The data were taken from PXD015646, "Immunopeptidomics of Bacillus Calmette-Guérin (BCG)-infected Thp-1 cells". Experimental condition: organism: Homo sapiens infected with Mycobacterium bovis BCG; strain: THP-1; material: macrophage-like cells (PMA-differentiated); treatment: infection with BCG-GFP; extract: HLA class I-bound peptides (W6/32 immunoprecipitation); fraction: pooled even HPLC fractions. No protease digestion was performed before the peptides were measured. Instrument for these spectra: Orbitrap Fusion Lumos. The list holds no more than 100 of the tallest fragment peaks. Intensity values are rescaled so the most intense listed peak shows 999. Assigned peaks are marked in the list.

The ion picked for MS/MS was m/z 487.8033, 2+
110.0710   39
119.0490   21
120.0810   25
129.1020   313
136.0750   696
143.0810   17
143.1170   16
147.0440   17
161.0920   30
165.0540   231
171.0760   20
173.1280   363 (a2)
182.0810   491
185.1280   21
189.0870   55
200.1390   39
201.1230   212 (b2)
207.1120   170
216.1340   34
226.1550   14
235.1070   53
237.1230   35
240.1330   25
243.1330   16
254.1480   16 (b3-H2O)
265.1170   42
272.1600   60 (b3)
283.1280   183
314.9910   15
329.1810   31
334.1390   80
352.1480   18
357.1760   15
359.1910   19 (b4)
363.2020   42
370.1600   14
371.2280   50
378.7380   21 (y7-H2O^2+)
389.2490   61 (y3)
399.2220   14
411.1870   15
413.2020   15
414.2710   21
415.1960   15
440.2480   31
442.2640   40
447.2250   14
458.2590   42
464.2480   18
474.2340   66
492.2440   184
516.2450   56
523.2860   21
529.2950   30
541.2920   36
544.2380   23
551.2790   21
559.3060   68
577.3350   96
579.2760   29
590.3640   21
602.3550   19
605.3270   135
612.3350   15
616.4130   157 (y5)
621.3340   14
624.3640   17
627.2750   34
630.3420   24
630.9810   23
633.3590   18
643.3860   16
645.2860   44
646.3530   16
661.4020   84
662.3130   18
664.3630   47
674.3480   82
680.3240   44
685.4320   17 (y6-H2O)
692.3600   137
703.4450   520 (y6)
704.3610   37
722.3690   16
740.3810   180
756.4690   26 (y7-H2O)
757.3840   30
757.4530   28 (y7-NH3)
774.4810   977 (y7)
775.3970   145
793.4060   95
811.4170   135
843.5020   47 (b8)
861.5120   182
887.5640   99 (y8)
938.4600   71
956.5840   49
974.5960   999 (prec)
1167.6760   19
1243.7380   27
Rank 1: SLASKVTRL
Chance of being right: 0.70
Next best: SLASKLSRL (prob. 0.15); LSASSRKLL (prob. 0.05)
More than one sequence is compatible with the scan.